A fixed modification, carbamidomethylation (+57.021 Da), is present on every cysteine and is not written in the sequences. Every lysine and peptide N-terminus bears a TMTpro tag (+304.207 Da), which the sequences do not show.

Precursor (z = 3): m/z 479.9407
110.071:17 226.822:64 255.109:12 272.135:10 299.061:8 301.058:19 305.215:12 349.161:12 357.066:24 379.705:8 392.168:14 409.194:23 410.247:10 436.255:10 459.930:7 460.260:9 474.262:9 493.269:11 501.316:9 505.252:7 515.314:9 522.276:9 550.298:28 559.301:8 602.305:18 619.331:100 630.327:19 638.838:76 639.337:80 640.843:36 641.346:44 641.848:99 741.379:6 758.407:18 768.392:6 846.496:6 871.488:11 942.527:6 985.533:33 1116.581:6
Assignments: Imm-H = 110.07 | y2-NH3 = 255.11 | y2 = 272.14 | cleaved tag = 305.22 | y6-NH3 2+ = 379.71 | y3-NH3 = 392.17 | y3 = 409.19 | b4 2+ = 410.25 | b1 = 436.26 | prec-NH3 3+ = 474.26 | y8-NH3 2+ = 493.27 | y4-NH3 = 505.25 | b6 2+ = 515.31 | y4 = 522.28 | b2 = 550.30 | y5-NH3 = 602.31 | y5 = 619.33 | y6-NH3 = 758.41 | y7-NH3 = 871.49 | y8-NH3 = 985.53
Putative peptide: MNIRPLHD(-h2o)R
Chance of being right: 80%

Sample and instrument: Digestion enzyme: trypsin. MS used: Orbitrap Fusion Lumos.